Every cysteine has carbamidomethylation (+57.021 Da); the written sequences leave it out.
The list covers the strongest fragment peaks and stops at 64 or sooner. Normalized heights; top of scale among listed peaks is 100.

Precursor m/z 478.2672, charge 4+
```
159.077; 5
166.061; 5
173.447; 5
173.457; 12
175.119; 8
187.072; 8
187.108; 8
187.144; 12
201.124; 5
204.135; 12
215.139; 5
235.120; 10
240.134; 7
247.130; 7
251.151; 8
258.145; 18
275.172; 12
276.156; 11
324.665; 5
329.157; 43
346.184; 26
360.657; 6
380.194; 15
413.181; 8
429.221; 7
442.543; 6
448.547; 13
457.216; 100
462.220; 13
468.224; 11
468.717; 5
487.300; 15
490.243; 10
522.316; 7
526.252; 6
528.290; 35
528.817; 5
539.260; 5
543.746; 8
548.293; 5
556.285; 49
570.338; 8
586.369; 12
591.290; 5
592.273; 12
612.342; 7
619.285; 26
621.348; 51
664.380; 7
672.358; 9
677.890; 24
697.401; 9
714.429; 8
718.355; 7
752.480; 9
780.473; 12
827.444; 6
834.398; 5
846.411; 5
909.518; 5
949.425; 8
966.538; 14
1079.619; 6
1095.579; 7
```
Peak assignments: 276.156 y2; 462.220 y4; 672.358 y6; 621.348 y11++; 677.890 y12++; 329.157 b3; 457.216 b4; 556.285 b5; 258.145 y2-H2O; 612.342 y11-H2O++; 539.260 b5-NH3; 429.221 a4; 528.290 a5; 526.252 PIGEE internal
Best match: RGDQVLGEVRKPIGEEK
Estimated confidence: highly likely
Modifications: none
Matched intensity: 46%
Cleavages seen: 7 of 16
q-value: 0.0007
Protein's organism: Fusobacterium nucleatum
Observed mass: 1909.040 Da
Order not shown by the fragments: R1-D3, G7-K11, P12-I13, G14-E15, E16-K17
Probably mixed in: REGFEVQVSKPR [z=3] - 175.119 y1; 487.300 y4; 490.243 b4; 586.369 y5; 619.285 b5; 714.429 y6; 718.355 b6; 846.411 b7

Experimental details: Sample: Fusobacterium nucleatum subsp. nucleatum ATCC 23726. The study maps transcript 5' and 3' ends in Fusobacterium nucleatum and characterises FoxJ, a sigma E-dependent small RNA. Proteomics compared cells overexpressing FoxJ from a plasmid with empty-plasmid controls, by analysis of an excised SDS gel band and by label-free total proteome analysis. Recorded for this sample: strain: ATCC 23726; material: cells; genome: NZ_CP028109.1. The digestion used trypsin. MS2 spectra: HCD, acquired on Orbitrap Fusion.